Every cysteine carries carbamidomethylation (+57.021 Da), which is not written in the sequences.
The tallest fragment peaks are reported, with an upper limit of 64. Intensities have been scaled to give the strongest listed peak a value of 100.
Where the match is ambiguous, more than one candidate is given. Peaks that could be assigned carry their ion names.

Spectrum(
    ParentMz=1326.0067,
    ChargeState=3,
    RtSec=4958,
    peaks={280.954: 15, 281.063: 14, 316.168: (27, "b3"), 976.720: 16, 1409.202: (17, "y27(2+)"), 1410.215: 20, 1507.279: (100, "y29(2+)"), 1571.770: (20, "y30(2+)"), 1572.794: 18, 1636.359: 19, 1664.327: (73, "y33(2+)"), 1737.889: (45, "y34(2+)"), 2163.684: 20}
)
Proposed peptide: MIAWFGGAEPVTAEGAMALASAYQAIGQNPQATDLIRR 60%; alternatively other 40%
Observed mass: 3974.998 Da

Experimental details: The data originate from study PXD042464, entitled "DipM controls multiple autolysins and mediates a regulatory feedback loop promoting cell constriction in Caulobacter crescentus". The sample was sourced from Caulobacter vibrioides. Conditions of this sample: strain: NA1000 derivative; material: cells; extract: anti-FLAG co-immunoprecipitation after formaldehyde crosslinking. Enzymatic digestion was performed using trypsin. Mass spectrometer Q Exactive Plus, fragmentation HCD.